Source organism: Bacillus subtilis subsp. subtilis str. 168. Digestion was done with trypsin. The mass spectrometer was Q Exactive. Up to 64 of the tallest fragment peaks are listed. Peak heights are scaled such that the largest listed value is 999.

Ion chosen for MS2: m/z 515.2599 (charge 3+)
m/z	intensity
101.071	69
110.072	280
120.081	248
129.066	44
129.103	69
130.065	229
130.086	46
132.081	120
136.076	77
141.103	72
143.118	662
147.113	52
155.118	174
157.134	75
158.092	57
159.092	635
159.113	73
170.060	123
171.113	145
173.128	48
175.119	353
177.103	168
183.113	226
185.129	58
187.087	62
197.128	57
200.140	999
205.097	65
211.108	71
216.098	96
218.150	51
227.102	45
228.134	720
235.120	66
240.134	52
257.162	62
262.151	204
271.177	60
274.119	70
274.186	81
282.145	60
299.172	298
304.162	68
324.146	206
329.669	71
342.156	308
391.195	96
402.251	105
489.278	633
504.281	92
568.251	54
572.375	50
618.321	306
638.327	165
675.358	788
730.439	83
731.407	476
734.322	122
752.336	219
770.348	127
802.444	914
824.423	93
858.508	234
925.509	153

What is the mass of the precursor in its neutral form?
Neutral mass = 3 × (m/z − 1.00728) = 1542.758 Da.

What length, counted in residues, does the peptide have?
The peptide has 13 residues.

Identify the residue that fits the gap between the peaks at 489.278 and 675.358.
The residue mass of tryptophan (W) is 186.079, which matches the gap of 186.080.

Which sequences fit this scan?
GFHPETTVWSQVR - 0.99

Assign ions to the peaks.
y5 675.358
immonium W 159.092
y4 489.278
y1 175.119
b3 342.156
immonium H 110.072
immonium F 120.081
b7-H2O 752.336
b3-H2O 324.146
a2 177.103
b7 770.348
y2 274.186
y5-NH3^2+ 329.669
immonium Q 101.071
b2 205.097
b2-H2O 187.087
y2-NH3 257.162
y1-NH3 158.092
b5 568.251

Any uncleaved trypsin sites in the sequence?
None present.